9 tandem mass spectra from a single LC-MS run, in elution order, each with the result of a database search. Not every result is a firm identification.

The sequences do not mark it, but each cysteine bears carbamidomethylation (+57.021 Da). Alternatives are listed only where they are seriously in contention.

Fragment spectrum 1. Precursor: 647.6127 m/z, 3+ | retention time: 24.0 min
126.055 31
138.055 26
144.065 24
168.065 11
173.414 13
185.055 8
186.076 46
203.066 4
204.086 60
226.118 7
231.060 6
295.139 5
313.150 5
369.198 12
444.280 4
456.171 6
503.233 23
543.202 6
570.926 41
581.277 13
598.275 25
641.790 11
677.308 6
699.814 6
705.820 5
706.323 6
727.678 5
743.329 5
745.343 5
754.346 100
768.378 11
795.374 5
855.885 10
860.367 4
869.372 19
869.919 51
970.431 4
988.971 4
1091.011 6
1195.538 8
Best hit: DDPGASPQSSSQPDHGR plus O-linked sugar of composition HexNAc1 (+203.079 Da), site not determined
Match confidence: 0.90
Ion assignments:
369.198 → y3+
581.277 → y5+
970.431 → y9+
1195.538 → y11+
598.275 → y11++
641.790 → y12++
677.308 → y13++
705.820 → y14++
754.346 → y15++
503.233 → y15+++
231.060 → b2+
456.171 → b5+
543.202 → b6+
745.343 → y15-H2O++
203.066 → a2+
138.055 → oxonium HexNAc fragment
144.065 → oxonium HexNAc fragment
168.065 → oxonium HexNAc-2H2O
186.076 → oxonium HexNAc-H2O
204.086 → oxonium HexNAc
869.372 → Y0++
226.118 → internal-PQ
295.139 → internal-SPQ-H2O
313.150 → internal-SPQ
706.323 → y14++ isotope

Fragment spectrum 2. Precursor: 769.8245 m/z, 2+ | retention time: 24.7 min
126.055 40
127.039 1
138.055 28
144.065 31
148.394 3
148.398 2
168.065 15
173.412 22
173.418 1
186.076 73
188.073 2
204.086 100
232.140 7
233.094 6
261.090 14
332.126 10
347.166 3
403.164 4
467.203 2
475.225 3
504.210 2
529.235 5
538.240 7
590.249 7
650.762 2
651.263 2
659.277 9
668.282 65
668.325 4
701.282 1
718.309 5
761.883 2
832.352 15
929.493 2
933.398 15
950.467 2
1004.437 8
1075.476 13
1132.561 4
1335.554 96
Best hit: MEAAT[Glycan:O-HexNAc1]NQDQDGR
Match confidence: 0.90
Molecular formula: C58H95N19O28S
Matched intensity: 85%
From protein: Volume-regulated anion channel subunit LRRC8D (LRRC8D, Q7L1W4)
Residues: 82-93
Ion assignments:
232.140 → y2+
347.166 → y3+
475.225 → y4+
590.249 → y5+
718.309 → y6+
832.352 → y7+
933.398 → y8+
467.203 → y8++
1004.437 → y9+
1075.476 → y10+
538.240 → y10++
261.090 → b2+
332.126 → b3+
403.164 → b4+
504.210 → b5+
701.282 → y6-NH3+
529.235 → y10-H2O++
233.094 → a2+
138.055 → oxonium HexNAc fragment
144.065 → oxonium HexNAc fragment
168.065 → oxonium HexNAc-2H2O
186.076 → oxonium HexNAc-H2O
204.086 → oxonium HexNAc
668.282 → Y0++
1335.554 → Y0+

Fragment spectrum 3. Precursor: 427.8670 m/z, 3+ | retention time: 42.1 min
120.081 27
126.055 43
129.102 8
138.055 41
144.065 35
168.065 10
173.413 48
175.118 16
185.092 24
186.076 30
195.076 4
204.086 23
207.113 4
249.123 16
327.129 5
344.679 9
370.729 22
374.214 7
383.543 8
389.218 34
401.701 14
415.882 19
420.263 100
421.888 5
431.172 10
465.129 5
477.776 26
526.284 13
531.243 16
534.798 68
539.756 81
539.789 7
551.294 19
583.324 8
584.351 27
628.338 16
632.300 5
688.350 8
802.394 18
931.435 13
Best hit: FENHFQT[Glycan:O-HexNAc1]R
Match confidence: 0.90
Molecular formula: C56H80N16O19
Matched intensity: 40%
From protein: DnaJ homolog subfamily B member 9 (DNAJB9, Q9UBS3)
Residues: 137-144
Ion assignments:
175.118 → y1+
551.294 → y4+
688.350 → y5+
344.679 → y5++
802.394 → y6+
401.701 → y6++
931.435 → y7+
249.123 → a2+
138.055 → oxonium HexNAc fragment
144.065 → oxonium HexNAc fragment
168.065 → oxonium HexNAc-2H2O
186.076 → oxonium HexNAc-H2O
204.086 → oxonium HexNAc
539.756 → Y0++
120.081 → immonium F

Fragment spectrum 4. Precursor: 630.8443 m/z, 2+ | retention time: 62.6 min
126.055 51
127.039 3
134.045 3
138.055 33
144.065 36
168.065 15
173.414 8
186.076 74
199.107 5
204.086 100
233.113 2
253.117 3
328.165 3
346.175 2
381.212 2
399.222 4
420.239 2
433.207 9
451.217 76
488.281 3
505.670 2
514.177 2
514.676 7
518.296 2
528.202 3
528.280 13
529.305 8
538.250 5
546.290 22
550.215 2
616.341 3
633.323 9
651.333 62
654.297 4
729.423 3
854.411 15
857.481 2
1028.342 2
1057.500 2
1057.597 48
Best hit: IS[Glycan:O-HexNAc1]QLQAELR
Match confidence: 0.90
Molecular formula: C53H93N15O20
Matched intensity: 50%
From protein: Galactosylgalactosylxylosylprotein 3-beta-glucuronosyltransferase 3 (B3GAT3, O94766)
Residues: 51-59
Ion assignments:
488.281 → y4+
616.341 → y5+
729.423 → y6+
857.481 → y7+
420.239 → y7-H2O++
138.055 → oxonium HexNAc fragment
144.065 → oxonium HexNAc fragment
168.065 → oxonium HexNAc-2H2O
186.076 → oxonium HexNAc-H2O
204.086 → oxonium HexNAc
529.305 → Y0++
1057.597 → Y0+

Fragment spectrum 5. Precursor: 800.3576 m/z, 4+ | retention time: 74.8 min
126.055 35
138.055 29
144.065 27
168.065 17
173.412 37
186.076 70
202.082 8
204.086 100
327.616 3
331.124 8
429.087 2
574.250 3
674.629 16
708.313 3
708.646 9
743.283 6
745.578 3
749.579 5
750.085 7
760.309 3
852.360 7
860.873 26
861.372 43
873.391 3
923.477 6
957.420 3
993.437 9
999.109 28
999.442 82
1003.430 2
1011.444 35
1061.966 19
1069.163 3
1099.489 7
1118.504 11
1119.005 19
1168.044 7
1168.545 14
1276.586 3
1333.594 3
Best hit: no confident match

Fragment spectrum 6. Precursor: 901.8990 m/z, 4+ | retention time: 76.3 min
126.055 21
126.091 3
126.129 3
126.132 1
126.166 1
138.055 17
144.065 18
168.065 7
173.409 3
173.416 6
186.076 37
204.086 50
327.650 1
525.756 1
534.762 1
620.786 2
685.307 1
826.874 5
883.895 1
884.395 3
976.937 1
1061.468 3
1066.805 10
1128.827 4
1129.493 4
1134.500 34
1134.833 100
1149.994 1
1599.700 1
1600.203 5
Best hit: not identified

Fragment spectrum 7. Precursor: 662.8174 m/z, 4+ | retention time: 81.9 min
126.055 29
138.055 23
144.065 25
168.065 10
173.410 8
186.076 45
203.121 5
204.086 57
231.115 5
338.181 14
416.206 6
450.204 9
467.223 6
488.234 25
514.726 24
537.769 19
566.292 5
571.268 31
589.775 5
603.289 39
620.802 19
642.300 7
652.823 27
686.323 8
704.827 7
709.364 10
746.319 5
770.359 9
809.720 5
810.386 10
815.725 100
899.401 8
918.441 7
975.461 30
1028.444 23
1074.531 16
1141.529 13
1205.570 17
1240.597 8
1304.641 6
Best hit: GAMRPEQEELVMVGT[Glycan:O-HexNAc1]NHVEYR
Match confidence: 0.90
Molecular formula: C111H178N32O39S2
Matched intensity: 90%
From protein: Protein-tyrosine sulfotransferase 2 (TPST2, O60704)
Residues: 43-63
Ion assignments:
338.181 → y2+
467.223 → y3+
566.292 → y4+
918.441 → y7+
975.461 → y8+
488.234 → y8++
1074.531 → y9+
537.769 → y9++
1205.570 → y10+
603.289 → y10++
1304.641 → y11+
652.823 → y11++
709.364 → y12++
416.206 → b4+
642.300 → b6+
770.359 → b7+
899.401 → b8+
450.204 → b8++
1028.444 → b9+
514.726 → b9++
1141.529 → b10+
571.268 → b10++
1240.597 → b11+
620.802 → b11++
686.323 → b12++
138.055 → oxonium HexNAc fragment
144.065 → oxonium HexNAc fragment
168.065 → oxonium HexNAc-2H2O
186.076 → oxonium HexNAc-H2O
204.086 → oxonium HexNAc
815.725 → Y0+++
203.121 → internal-VM-CO
231.115 → internal-VM

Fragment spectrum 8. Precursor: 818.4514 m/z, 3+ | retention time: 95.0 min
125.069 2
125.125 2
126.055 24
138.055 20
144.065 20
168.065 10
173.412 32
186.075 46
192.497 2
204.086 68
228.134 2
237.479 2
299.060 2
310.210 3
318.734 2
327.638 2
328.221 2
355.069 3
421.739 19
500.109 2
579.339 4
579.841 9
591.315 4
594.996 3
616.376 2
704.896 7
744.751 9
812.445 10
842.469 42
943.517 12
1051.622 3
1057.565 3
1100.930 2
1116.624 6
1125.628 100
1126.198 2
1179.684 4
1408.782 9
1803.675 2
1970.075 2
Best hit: no confident match

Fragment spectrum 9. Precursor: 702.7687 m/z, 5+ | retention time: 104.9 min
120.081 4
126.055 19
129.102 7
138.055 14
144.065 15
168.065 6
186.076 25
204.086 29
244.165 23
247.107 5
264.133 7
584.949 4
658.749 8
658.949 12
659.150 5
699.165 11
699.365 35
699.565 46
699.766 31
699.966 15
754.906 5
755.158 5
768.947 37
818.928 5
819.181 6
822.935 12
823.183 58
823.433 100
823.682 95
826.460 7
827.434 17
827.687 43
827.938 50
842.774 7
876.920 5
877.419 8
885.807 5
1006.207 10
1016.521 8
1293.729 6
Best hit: none found

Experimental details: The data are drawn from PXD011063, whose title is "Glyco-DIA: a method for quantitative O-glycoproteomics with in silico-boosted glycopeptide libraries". Taxon: Homo sapiens. Conditions of this sample: material: cells; extract: tryptic digest, VVA lectin enrichment (Tn glycopeptides). The protein sample was treated with trypsin for digestion. Data were collected with HCD fragmentation on Orbitrap Fusion.